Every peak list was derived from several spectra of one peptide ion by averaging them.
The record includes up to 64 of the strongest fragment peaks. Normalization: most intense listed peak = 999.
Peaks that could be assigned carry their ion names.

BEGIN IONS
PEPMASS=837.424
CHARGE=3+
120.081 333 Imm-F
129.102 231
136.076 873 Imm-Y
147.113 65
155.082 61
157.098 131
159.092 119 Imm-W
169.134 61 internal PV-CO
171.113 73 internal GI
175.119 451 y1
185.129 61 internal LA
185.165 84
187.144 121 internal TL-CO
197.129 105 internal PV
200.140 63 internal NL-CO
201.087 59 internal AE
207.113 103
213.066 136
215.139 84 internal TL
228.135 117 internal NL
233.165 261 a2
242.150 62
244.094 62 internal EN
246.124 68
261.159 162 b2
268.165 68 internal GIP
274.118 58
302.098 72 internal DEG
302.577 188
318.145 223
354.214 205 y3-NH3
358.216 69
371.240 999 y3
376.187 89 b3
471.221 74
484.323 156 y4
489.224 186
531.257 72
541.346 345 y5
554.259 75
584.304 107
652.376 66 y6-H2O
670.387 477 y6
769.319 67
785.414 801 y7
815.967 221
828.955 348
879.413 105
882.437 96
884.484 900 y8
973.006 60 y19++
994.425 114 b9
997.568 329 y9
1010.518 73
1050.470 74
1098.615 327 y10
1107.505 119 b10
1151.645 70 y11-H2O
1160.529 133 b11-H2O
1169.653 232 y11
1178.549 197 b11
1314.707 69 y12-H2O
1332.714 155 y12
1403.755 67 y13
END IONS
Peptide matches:
1. LFDW[+3.9949]GGAENLAYATLVDEGIPVR - confident, 99%
Modified residues: oxidation to kynurenine on W4 | Formula: C114H172N28O36 | Share of listed intensity explained: 75% | Protein: 2-oxoglutarate dehydrogenase E1 component (sucA, P0AFG3) | Organism: Escherichia coli | Order not shown by the fragments: L1-F2, G5-N9, P21-V22

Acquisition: Sample organism: Escherichia coli. The method of fragmentation was HCD.